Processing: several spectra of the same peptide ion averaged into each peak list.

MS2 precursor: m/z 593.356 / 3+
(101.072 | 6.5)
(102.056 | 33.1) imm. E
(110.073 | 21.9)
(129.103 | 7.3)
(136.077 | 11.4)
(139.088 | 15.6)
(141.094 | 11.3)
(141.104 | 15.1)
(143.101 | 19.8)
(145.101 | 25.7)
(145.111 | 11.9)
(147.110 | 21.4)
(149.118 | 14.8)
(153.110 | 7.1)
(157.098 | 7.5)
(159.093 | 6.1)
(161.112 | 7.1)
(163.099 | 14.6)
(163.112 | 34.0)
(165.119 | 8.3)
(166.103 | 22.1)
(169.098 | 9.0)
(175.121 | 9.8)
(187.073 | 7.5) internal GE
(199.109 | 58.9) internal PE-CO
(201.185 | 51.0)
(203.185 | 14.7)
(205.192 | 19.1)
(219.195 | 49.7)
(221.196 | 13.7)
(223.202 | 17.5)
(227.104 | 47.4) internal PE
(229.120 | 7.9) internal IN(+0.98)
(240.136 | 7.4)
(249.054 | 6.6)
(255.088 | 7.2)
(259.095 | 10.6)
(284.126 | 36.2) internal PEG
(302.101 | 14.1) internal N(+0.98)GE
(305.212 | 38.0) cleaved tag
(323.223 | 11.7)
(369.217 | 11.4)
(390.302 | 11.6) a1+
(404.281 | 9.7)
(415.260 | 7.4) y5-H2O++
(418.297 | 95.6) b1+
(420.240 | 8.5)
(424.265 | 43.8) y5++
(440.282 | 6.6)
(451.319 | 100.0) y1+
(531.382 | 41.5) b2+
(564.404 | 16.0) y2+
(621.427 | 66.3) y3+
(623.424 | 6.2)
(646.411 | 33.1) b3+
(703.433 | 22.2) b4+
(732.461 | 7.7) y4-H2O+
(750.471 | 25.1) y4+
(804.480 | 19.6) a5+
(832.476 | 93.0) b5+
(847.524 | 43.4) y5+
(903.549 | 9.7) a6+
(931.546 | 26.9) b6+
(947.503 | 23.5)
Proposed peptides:
1. (+304.21)-IIN(+0.98)GEVPEGLK(+304.21) (99%)
Source protein: Chaperone protein ClpB (clpB, P63284)
Location: 223-233

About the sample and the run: Species sampled: Escherichia coli. Fragmented by HCD.